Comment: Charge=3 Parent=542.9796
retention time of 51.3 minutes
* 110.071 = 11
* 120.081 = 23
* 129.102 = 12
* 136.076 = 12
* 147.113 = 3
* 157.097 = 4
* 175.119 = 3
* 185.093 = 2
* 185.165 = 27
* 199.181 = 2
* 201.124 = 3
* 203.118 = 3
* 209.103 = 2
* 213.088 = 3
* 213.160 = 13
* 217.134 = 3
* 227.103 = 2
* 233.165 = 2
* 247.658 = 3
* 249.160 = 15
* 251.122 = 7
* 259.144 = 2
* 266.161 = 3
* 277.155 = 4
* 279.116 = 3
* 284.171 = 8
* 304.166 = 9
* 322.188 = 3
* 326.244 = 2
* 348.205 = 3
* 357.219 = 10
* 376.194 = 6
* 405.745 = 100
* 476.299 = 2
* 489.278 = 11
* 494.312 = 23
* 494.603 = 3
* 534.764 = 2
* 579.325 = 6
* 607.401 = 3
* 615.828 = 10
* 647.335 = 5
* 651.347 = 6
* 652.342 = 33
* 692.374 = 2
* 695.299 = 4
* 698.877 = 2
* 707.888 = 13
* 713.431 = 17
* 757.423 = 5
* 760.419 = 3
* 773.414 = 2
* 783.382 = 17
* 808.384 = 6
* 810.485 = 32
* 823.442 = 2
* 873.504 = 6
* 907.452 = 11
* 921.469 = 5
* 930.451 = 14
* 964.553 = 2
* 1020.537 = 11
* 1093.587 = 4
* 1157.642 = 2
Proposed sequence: LVIAHEDELIPLHK, 99%
PTMs: none; Formula: C75H123N19O21; Bonds covered: 10 of 13; Precursor neutral mass: 1625.917 Da
Fragment assignments: y1 (147.113), y2 (284.171), y4 (494.312), y4^2 (247.658), y8 (964.553), y9 (1093.587), y11^2 (651.347), y12^2 (707.888), y13^2 (757.423), b2 (213.160), b3 (326.244), b8 (907.452), b9 (1020.537), y1-18 (129.102), y2-18 (266.161), y4-18 (476.299), y12-18^2 (698.877), a2 (185.165), int. IAH (322.188), int. PLH (348.205), immonium H (110.071)
Likely interfering peptide: GVFMYISNR (2+), giving b2 (157.097), y1 (175.119), b3 (304.166), y3 (376.194), y4 (489.278), y5 (652.342), y6 (783.382), y7 (930.451)

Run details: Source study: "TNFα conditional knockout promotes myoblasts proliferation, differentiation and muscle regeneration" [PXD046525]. The sample analysed here came from Mus musculus. Sample conditions: material: primary myoblasts; genotype: floxed control (Tnf flox); time: 2 days differentiation; extract: nuclear protein fraction. The digestion used trypsin. Instrument: Orbitrap Exploris 480; fragmentation: HCD.